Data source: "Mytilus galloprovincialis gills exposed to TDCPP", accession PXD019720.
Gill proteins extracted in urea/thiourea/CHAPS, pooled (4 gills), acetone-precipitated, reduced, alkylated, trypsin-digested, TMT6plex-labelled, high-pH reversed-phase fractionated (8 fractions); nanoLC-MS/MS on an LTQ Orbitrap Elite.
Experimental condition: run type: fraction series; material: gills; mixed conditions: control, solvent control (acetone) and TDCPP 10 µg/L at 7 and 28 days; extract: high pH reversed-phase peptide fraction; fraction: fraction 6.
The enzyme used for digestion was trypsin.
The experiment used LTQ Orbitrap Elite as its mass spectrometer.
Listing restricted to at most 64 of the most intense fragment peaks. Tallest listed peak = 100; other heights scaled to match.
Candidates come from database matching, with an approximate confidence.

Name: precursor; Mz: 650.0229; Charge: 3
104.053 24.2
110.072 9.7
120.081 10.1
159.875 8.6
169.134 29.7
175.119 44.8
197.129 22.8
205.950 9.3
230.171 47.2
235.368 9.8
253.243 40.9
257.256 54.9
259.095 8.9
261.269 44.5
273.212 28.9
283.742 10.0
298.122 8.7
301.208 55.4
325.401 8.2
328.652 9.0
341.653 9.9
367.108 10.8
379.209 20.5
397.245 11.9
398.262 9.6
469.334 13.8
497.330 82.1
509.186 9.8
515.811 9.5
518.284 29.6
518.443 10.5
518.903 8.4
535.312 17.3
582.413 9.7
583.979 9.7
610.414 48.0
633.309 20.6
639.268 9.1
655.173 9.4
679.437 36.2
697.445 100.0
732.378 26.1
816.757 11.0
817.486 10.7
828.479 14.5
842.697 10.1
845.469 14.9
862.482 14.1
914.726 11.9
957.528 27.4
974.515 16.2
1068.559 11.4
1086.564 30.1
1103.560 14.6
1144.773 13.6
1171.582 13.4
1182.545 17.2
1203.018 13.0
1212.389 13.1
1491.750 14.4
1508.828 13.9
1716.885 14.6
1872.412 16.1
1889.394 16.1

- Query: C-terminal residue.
  Residue: arginine (R).

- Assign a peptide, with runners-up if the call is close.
  - (+229.16)-APVLSMEELVDGFRR (almost certain, 99%)

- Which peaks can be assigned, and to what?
  175.119 is y1; 535.312 is y4; 862.482 is y7; 301.208 is b1; 398.262 is b2; 497.330 is b3; 610.414 is b4; 697.445 is b5; 828.479 is b6; 957.528 is b7; 1086.564 is b8; 518.284 is y4-NH3; 633.309 is y5-NH3; 732.378 is y6-NH3; 845.469 is y7-NH3; 974.515 is y8-NH3; 1103.560 is y9-NH3; 679.437 is b5-H2O; 1068.559 is b8-H2O; 273.212 is a1; 469.334 is a3; 169.134 is internal PV-CO; 197.129 is internal PV; 259.095 is internal EE; 397.245 is internal PVLS; 104.053 is imm. M; 120.081 is imm. F; 230.171 is tag ion

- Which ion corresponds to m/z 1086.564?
  The signal at m/z 1086.564 is annotated b8: the first 8 residues (APVLSMEE), charge 1+.

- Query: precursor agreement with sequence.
  Using the theoretical m/z of 650.0223, one obtains an error of +0.9 ppm.

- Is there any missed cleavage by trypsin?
  1 skipped, after R14.

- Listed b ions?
  b1, b2, b3, b4, b5, b6, b7 and b8.